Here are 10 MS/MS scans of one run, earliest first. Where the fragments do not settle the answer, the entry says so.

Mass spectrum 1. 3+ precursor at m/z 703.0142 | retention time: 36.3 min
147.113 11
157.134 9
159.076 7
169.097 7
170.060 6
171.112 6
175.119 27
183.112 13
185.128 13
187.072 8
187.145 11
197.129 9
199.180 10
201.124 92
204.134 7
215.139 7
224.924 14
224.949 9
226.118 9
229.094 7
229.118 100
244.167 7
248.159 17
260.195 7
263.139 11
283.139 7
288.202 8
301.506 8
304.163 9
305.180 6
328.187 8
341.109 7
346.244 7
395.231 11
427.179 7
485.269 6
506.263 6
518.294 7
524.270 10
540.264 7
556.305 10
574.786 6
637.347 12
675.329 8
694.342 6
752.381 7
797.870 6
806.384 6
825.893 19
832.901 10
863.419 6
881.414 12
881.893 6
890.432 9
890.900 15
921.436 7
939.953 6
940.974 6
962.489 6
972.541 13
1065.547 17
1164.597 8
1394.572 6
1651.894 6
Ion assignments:
| m/z | ion |
|---|---|
| 147.113 | y1 |
| 159.076 | internal EG-CO |
| 187.072 | internal EG |
| 201.124 | a2 |
| 229.118 | b2 |
| 248.159 | y2 |
| 328.187 | b3 |
| 395.231 | y3 |
| 506.263 | y4-H2O |
| 524.270 | y4 |
| 637.347 | y5 |
| 752.381 | y6 |
| 825.893 | y14 2+ |
| 863.419 | y7-NH3 |
| 881.414 | y15-H2O 2+ |
| 881.893 | y15-NH3 2+ |
| 890.432 | y15 2+ |
| 921.436 | b16-H2O 2+ |
| 939.953 | y16 2+ |
| 1065.547 | y8 |
Leading candidate: VEVEGGDQEVK(cam)QDIEFTK
Confidence: likely
Precursor neutral mass: 2106.021 Da

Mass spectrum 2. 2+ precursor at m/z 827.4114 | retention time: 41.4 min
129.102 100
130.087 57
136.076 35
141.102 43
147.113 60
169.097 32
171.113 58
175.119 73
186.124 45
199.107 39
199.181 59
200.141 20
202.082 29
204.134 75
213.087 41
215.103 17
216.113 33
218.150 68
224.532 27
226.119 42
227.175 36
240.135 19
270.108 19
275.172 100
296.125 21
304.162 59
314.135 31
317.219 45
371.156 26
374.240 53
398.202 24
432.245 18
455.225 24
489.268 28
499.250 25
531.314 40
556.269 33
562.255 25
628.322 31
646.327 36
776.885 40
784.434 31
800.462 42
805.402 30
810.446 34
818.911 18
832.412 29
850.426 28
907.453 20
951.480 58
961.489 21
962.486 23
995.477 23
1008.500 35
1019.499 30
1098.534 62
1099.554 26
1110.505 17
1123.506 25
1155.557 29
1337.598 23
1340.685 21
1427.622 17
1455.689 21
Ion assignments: no ion series assigned
Leading candidate: no confident match
Precursor neutral mass: 1652.808 Da

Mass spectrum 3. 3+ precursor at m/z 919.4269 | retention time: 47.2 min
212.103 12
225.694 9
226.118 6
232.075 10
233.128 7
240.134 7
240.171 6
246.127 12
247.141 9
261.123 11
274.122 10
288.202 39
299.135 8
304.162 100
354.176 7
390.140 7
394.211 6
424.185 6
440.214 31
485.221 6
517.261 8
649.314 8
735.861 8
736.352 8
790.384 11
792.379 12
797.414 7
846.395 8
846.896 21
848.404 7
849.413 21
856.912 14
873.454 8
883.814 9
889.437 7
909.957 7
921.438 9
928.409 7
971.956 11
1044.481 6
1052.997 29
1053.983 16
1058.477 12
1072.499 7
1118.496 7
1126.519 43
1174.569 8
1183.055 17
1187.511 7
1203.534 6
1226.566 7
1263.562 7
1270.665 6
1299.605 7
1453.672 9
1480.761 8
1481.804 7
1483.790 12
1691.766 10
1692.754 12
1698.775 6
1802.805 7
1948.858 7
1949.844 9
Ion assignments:
| m/z | ion |
|---|---|
| 212.103 | b3-H2O |
| 226.118 | internal AGP |
| 304.162 | y2 |
| 390.140 | b4 |
| 485.221 | b5-H2O |
| 735.861 | y12 2+ |
| 792.379 | y6 |
| 848.404 | y14-NH3 2+ |
| 849.413 | y7 |
| 856.912 | y14 2+ |
| 1044.481 | y17-NH3 2+ |
| 1052.997 | y17 2+ |
| 1126.519 | y18 2+ |
| 1174.569 | y19-NH3 2+ |
| 1183.055 | y19 2+ |
| 1453.672 | y12-NH3 |
Leading candidate: GTAC(cam)LFYNDLEREQHAGPYLDER picked at isotope +2
Confidence: probable
Precursor neutral mass: 2755.259 Da (M+2 peak)
Order taken from the database: G1-C4, Y7-D9, L10-E11, R12-A16, P18-D21, E22-R23

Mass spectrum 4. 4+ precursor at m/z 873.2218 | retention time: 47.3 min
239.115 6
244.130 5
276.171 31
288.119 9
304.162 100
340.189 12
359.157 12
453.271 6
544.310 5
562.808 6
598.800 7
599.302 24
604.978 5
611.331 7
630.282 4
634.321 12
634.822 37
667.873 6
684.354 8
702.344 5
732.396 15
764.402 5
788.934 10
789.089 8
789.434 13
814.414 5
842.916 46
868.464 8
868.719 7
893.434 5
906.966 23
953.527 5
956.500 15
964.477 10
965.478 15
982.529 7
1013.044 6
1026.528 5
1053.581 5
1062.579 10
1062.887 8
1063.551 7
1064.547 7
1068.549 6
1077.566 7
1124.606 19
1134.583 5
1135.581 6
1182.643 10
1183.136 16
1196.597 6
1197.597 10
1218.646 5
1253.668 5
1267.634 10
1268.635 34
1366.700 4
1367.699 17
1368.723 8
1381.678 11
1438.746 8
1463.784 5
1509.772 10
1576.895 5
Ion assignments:
| m/z | ion |
|---|---|
| 239.115 | internal TH |
| 304.162 | y2 |
| 340.189 | internal PIE |
| 453.271 | internal PIEI |
| 544.310 | b6 |
| 562.808 | b12 2+ |
| 598.800 | y10-NH3 2+ |
| 599.302 | y10-NH3 2+ 13C |
| 604.978 | y16 3+ |
| 611.331 | b13 2+ |
| 630.282 | y5 |
| 667.873 | b14 2+ |
| 732.396 | b15 2+ |
| 764.402 | b8-H2O |
| 788.934 | b16 2+ |
| 789.434 | b16 2+ 13C |
| 814.414 | y14 2+ |
| 842.916 | y15 2+ |
| 868.464 | precursor-NH3 4+ |
| 868.719 | precursor-NH3 4+ 13C |
| 906.966 | y16 2+ |
| 953.527 | b28 3+ |
| 956.500 | y17 2+ |
| 982.529 | b10 |
| 1013.044 | y18 2+ |
| 1053.581 | b11 |
| 1068.549 | y19-H2O 2+ |
| 1077.566 | y19 2+ |
| 1124.606 | b12 |
| 1182.643 | y21 2+ |
| 1183.136 | y21 2+ 13C |
| 1196.597 | y10-NH3 |
| 1197.597 | y10-NH3 13C |
| 1253.668 | y23 2+ |
| 1463.784 | b15 |
| 1576.895 | b16 |
Leading candidate: GSKGTLTHTVAAPIEIVKGEEGVLNVTRPNDER picked at isotope +2
Confidence: probable
Precursor neutral mass: 3488.858 Da (M+2 peak)
Order taken from the database: G1-L6, T7-V10, E20-R28, P29-D31, E32-R33

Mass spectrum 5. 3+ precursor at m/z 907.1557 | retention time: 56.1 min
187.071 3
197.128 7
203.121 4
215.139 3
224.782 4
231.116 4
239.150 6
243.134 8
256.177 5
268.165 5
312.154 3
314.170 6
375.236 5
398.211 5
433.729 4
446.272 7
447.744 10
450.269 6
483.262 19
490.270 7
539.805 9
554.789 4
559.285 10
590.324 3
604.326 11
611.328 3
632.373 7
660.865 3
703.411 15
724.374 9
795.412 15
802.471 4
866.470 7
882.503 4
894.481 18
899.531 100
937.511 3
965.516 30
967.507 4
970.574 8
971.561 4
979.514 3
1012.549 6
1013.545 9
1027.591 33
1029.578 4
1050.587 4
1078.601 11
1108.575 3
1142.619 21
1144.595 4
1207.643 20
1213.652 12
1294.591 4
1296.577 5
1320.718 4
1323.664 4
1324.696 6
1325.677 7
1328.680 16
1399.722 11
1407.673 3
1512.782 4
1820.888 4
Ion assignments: no ion series assigned
Leading candidate: unknown
Precursor neutral mass: 2718.445 Da

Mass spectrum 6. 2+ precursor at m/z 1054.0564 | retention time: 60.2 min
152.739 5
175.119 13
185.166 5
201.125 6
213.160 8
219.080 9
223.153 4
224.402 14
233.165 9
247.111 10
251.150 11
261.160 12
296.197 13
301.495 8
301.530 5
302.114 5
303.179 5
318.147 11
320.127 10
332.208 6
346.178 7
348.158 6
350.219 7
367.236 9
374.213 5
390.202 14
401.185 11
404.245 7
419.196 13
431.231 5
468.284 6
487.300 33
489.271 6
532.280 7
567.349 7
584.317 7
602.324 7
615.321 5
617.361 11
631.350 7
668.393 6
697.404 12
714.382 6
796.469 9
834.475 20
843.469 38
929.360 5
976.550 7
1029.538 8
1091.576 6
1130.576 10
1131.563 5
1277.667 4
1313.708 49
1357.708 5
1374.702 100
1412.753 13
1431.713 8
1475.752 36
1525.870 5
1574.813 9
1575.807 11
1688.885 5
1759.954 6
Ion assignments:
| m/z | ion |
|---|---|
| 175.119 | y1 |
| 185.166 | a2 |
| 201.125 | internal VT |
| 213.160 | b2 |
| 219.080 | internal AM(ox) |
| 247.111 | internal M(ox)V |
| 296.197 | b3-H2O |
| 303.179 | y3 |
| 318.147 | internal AM(ox)V |
| 320.127 | internal TAM(ox) |
| 346.178 | internal TPF |
| 348.158 | internal M(ox)VT |
| 367.236 | b4-H2O |
| 374.213 | y4 |
| 419.196 | internal TAM(ox)V |
| 468.284 | b5-CH4SO |
| 487.300 | y5 |
| 532.280 | b5 |
| 567.349 | b6-CH4SO |
| 584.317 | y6-H2O |
| 602.324 | y6 |
| 631.350 | b6 |
| 697.404 | y7-H2O |
| 714.382 | b7-H2O |
| 843.469 | y9 |
| 1029.538 | y11 |
| 1130.576 | y12 |
| 1374.702 | y14 |
| 1475.752 | y15 |
| 1574.813 | y16 |
| 1575.807 | y16 13C |
Leading candidate: VLTAM(ox)VTPFTADGALDLAGAR picked at isotope +1
Confidence: confident
Precursor neutral mass: 2106.098 Da (M+1 peak)
Order taken from the database: V1-L2, T3-M5, P8-F9, A11-D12, G13-L15, G19-A20

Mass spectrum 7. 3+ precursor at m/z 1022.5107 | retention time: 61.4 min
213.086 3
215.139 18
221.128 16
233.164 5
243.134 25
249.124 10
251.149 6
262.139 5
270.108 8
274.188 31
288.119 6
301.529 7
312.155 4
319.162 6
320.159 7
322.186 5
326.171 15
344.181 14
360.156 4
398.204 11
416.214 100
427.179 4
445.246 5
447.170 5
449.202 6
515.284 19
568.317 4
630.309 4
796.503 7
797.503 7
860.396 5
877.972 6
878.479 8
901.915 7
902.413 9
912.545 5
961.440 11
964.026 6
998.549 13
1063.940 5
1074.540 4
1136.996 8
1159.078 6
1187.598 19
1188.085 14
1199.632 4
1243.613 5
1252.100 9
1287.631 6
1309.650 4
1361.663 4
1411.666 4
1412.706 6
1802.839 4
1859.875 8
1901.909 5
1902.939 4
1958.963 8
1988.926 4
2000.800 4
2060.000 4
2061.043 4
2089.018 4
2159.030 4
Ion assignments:
| m/z | ion |
|---|---|
| 215.139 | a2 |
| 221.128 | internal TF-CO |
| 243.134 | b2 |
| 249.124 | internal TF |
| 262.139 | y2 |
| 270.108 | internal PGD |
| 312.155 | internal DVP |
| 319.162 | y3 |
| 320.159 | internal TFA |
| 326.171 | b3-H2O |
| 344.181 | b3 |
| 398.204 | y4-H2O |
| 416.214 | y4 |
| 447.170 | internal TTED |
| 449.202 | internal ETFA |
| 515.284 | y5 |
| 630.309 | y6 |
| 860.396 | y8 |
| 961.440 | y9 |
| 1074.540 | y10 |
| 1159.078 | y21 2+ |
| 1187.598 | y22 2+ |
| 1243.613 | y23-NH3 2+ |
| 1252.100 | y23 2+ |
| 1287.631 | y24 2+ |
| 1411.666 | y26 2+ |
Leading candidate: LETFAEGPVELVRGDEFTITTEDVPGDK picked at isotope +1
Confidence: confident
Precursor neutral mass: 3064.510 Da (M+1 peak)
Order taken from the database: L1-E2, P8-T18, T21-E22, D27-K28

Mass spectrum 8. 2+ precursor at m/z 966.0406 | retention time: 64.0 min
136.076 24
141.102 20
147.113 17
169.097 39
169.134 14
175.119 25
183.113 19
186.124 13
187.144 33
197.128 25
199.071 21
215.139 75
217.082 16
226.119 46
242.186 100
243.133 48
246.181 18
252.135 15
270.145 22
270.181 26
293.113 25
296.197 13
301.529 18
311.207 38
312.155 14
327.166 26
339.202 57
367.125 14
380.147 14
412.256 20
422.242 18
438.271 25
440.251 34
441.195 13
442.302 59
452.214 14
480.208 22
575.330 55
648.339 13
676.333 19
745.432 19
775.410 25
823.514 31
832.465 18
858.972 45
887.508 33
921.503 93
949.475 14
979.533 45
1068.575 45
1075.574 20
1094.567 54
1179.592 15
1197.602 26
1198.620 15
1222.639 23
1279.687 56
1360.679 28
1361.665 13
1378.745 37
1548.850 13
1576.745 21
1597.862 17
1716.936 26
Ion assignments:
| m/z | ion |
|---|---|
| 175.119 | y1 |
| 187.144 | a2 |
| 197.128 | b2-H2O |
| 215.139 | b2 |
| 226.119 | internal PAG |
| 270.181 | internal GLV |
| 339.202 | internal LPAG |
| 412.256 | a5 |
| 422.242 | b5-H2O |
| 438.271 | internal PAGLV |
| 440.251 | b5 |
| 575.330 | y5 |
| 745.432 | y7 |
| 832.465 | y8 |
| 858.972 | y16 2+ |
| 979.533 | y9 |
| 1094.567 | y10 |
| 1279.687 | y11 |
| 1378.745 | y12 |
| 1548.850 | y14 |
| 1716.936 | y16 |
Leading candidate: TLPAGLVK(cam)DFSGLPGFVR
Confidence: likely
Precursor neutral mass: 1930.067 Da

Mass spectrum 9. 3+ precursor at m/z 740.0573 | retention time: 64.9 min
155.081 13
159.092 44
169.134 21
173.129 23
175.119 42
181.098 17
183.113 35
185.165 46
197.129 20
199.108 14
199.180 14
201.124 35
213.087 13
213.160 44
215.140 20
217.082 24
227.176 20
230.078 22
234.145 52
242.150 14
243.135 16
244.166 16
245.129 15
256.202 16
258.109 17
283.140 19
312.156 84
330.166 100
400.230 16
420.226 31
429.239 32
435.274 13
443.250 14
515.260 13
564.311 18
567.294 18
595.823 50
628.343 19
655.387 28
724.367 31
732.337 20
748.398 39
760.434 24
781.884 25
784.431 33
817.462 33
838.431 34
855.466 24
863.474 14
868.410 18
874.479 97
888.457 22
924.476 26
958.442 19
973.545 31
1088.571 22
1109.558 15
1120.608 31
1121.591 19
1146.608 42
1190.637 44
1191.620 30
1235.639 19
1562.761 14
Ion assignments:
| m/z | ion |
|---|---|
| 159.092 | imm W |
| 173.129 | a2 |
| 183.113 | b2-H2O |
| 201.124 | b2 |
| 234.145 | y2 |
| 258.109 | internal DAA |
| 312.156 | b3-H2O |
| 330.166 | b3 |
| 420.226 | y3 |
| 443.250 | b4 |
| 567.294 | y4 |
| 595.823 | y10 2+ |
| 724.367 | y13 2+ |
| 781.884 | y14 2+ |
| 838.431 | y15 2+ |
| 1190.637 | y10 |
| 1562.761 | y14 |
Leading candidate: ISELVIDAADPDRLAAFWSK picked at isotope +1
Confidence: confident
Precursor neutral mass: 2217.150 Da (M+1 peak)
Order taken from the database: I1-S2, A8-D10, P11-A16, S19-K20

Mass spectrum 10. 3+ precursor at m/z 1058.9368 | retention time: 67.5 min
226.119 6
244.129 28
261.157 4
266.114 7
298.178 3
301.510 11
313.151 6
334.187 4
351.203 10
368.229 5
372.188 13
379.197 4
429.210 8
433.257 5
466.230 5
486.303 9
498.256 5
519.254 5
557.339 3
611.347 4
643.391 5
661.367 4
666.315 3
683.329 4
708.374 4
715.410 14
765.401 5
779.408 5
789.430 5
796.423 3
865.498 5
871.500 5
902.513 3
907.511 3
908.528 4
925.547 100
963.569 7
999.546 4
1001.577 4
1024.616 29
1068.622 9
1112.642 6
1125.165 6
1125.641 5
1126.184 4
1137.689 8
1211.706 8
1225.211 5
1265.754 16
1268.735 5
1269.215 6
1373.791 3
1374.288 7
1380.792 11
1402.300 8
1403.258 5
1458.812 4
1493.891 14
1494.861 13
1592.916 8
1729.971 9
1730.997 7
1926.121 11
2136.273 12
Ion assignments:
| m/z | ion |
|---|---|
| 226.119 | b2-H2O |
| 244.129 | b2 |
| 298.178 | internal PLS |
| 334.187 | internal PVH |
| 372.188 | b3 |
| 429.210 | b4 |
| 433.257 | internal PVHV |
| 486.303 | y4 |
| 498.256 | internal PLSAE |
| 557.339 | y5 |
| 643.391 | internal PLPVHV |
| 661.367 | internal PVHVLD |
| 708.374 | b7-H2O |
| 715.410 | y7 |
| 779.408 | b8-H2O |
| 865.498 | y16 2+ |
| 908.528 | y9-NH3 |
| 925.547 | y9 |
| 963.569 | y18 2+ |
| 1024.616 | y10 |
| 1068.622 | y20 2+ |
| 1125.165 | y21 2+ |
| 1125.641 | b21 2+ |
| 1137.689 | y11 |
| 1225.211 | y23 2+ |
| 1265.754 | y12 |
| 1268.735 | y24 2+ |
| 1373.791 | y26 2+ |
| 1374.288 | y26 2+ 13C |
| 1380.792 | y13 |
| 1402.300 | y27 2+ |
| 1493.891 | y14 |
| 1592.916 | y15 |
| 1729.971 | y16 |
| 1926.121 | y18 |
| 2136.273 | y20 |
Leading candidate: (cam)-SVQGPLSAELPLPVHVLDQIVPIGTAPLTR
Confidence: likely
Precursor neutral mass: 3173.789 Da

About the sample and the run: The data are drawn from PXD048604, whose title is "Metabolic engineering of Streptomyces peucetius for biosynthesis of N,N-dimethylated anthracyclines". The specimen is from Streptomyces peucetius subsp. caesius. enzyme=trypsin. How were the spectra acquired? On Q Exactive HF, using HCD.